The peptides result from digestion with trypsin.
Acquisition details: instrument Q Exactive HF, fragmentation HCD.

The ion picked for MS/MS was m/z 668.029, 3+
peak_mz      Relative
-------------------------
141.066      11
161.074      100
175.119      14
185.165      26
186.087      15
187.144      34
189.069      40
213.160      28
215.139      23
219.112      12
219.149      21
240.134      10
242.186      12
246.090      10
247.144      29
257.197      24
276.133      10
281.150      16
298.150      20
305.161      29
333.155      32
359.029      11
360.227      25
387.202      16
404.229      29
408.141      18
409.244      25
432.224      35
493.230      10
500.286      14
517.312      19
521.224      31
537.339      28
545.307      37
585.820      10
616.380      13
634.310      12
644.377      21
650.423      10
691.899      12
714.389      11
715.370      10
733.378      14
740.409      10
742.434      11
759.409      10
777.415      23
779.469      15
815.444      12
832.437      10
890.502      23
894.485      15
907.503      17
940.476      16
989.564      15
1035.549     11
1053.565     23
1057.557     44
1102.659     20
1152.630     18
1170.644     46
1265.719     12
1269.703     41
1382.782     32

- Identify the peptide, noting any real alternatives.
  {"GMGGAFVLVLYDEIKKYV": "99%"}

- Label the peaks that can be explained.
  281.150: y_2
409.244: y_3
537.339: y_4
650.423: y_5
779.469: y_6
894.485: y_7
1057.557: y_8
1170.644: y_9
585.820: y_9 2+
1269.703: y_10
1382.782: y_11
691.899: y_11 2+
907.503: y_16 2+
189.069: b_2
246.090: b_3
521.224: b_6
733.378: b_8
832.437: b_9
1152.630: y_9-H2O
715.370: b_8-H2O
161.074: a_2
185.165: int. VL-CO
186.087: int. GGA
213.160: int. VL
219.112: int. AF
219.149: int. FV-CO
242.186: int. IK
247.144: int. FV
257.197: int. KK
276.133: int. GAF
333.155: int. GGAF
360.227: int. FVL
408.141: int. YDE

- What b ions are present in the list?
  b2, b3, b6, b8 and b9.

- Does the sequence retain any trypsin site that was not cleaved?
  The count is 2, after K15 and K16.

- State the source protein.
  ADP/ATP translocase 1 (Slc25a4, P48962), residues 281 to 298.

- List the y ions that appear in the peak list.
  y2, y3, y4, y5, y6, y7, y8, y9, y10, y11 and y16.